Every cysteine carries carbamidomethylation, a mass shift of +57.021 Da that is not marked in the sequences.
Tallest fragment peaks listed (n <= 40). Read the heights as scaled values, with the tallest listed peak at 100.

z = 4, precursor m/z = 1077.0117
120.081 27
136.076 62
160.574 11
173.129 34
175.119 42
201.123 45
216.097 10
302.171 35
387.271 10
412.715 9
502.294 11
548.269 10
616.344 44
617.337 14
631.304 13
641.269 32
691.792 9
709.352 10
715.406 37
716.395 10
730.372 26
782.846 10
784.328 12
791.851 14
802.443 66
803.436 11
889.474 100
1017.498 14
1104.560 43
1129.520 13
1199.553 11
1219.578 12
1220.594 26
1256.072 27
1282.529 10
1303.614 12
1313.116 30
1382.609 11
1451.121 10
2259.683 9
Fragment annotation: 120.08 Imm-F, 136.08 Imm-Y, 173.13 a2, 175.12 y1, 201.12 b2, 216.10 int. SQ, 302.17 b3, 387.27 y3, 502.29 y4, 616.34 y5, 631.30 b6-H2O, 715.41 y6, 730.37 b7-H2O, 802.44 y7, 889.47 y8, 1104.56 y10, 1219.58 y11, 1256.07 y21(2+), 1303.61 y22-H2O(2+)
Best match: SLTPSYVGSNDFENAVLDYVICHLDLYDSQSSVNDVIR
Match probability: 90%
Alternatives: none found
Molecular formula: C188H286N48O66S
Precursor mass error: -1.0 ppm
Explained intensity: 70%
Source protein: Mitochondria-eating protein (SPATA18, Q8TC71)
Protein positions: 360-397
Residues the ladder does not order: S1-L2, P4-L17, D18-Y27, S29-Q30, V36-I37

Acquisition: Sample source (organism): Homo sapiens. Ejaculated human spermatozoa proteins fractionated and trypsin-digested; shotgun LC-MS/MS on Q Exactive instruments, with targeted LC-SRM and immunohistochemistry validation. Protease used: trypsin. How were the ions fragmented? By HCD.